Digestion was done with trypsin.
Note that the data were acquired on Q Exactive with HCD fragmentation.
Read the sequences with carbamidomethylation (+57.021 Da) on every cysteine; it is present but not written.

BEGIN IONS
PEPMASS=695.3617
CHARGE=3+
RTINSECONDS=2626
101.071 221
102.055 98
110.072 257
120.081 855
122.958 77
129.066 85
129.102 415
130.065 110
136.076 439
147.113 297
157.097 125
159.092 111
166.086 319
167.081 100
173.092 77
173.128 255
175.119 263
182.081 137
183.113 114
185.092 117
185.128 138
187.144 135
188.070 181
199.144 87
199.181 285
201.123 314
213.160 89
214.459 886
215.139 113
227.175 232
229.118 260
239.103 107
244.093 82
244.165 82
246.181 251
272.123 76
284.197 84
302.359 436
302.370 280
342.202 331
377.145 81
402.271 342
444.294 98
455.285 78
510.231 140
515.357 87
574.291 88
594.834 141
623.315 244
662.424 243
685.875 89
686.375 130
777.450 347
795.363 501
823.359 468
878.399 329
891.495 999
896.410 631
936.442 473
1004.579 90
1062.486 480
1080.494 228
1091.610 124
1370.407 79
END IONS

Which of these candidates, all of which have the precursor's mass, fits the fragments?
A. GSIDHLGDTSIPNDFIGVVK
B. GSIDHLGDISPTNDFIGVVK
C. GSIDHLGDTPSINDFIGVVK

Candidate C. Matched b and y ions: 13 for A, 11 for B and 16 for C.

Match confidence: 99%
Peak assignments: 147.113 -> y1 +K; 246.181 -> y2 +V; 173.128 -> y3²⁺ +V; 402.271 -> y4 +G; 515.357 -> y5 +I; 662.424 -> y6 +F; 777.450 -> y7 +D; 891.495 -> y8 +N; 1004.579 -> y9 +I; 1091.610 -> y10 +S; 594.834 -> y11²⁺ +P; 510.231 -> b5; 623.315 -> b6 +L; 795.363 -> b8 +GD; 896.410 -> b9 +T; 1080.494 -> b11 +PS; 129.102 -> y1-H2O; 878.399 -> b9-H2O; 1062.486 -> b11-H2O; 157.097 -> internal-GV; 167.081 -> internal-PS-H2O; 183.113 -> internal-SI-H2O; 185.092 -> internal-PS; 199.144 -> internal-VV; 201.123 -> internal-SI; 229.118 -> internal-ID; 377.145 -> internal-NDF; 110.072 -> immonium H; 120.081 -> immonium F